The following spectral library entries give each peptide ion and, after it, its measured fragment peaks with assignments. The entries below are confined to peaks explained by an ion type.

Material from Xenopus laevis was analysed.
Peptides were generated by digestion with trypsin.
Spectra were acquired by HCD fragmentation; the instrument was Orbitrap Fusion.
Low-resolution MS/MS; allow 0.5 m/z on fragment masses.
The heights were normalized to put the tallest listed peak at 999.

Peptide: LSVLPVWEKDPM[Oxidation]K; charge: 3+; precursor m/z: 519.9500
129.0 289 y1-H2O
147.1 276 y1
159.0 418 immonium W
173.1 396 a2
201.1 345 b2
282.1 423 b3-H2O
300.0 366 b3
391.1 899 y3
392.1 185 y3 13C
475.2 132 y7²⁺
492.2 164 b5-H2O
573.4 999 y9²⁺
629.9 203 y10²⁺
634.2 96 y5
723.1 145 y12²⁺
763.3 134 y6
764.4 79 y6 13C
931.5 54 y7-H2O
949.4 293 y7
1048.4 150 y8
1049.4 49 y8 13C
1127.5 31 y9-H2O
1145.4 339 y9
1146.5 177 y9 13C
Confidence: very high

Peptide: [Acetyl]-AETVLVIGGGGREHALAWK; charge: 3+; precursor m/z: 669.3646
129.0 178 y1-H2O
147.1 164 y1
159.1 125 immonium W
243.1 216 b2
326.0 493 b3-H2O
333.1 175 y2
344.0 206 b3
404.1 165 y3
425.1 385 b4-H2O
443.1 229 b4
556.2 123 b5
591.2 68 y11²⁺
619.9 460 y12²⁺
676.5 602 y13²⁺
725.7 469 y14²⁺
782.5 999 y15²⁺
832.0 324 y16²⁺
882.4 82 b9 or y17²⁺
1124.4 51 y10
1238.5 101 y12
1351.7 67 y13
Confidence: very high

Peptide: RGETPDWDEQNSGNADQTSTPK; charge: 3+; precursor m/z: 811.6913
129.1 458 a1 or y1-H2O
147.1 301 y1
226.2 199 y2-H2O
244.1 494 y2
343.2 159 b3
345.1 182 y3
444.1 420 b4
553.3 342 y11²⁺
638.1 315 b6-H2O
656.2 509 b6
661.5 434 y6
699.3 999 b12-H2O²⁺
776.4 396 y7
847.4 255 y8
957.5 213 b8
1044.8 246 b19²⁺
1105.4 279 y11
1106.5 218 y11 13C
1139.4 196 y21²⁺
Confidence: very high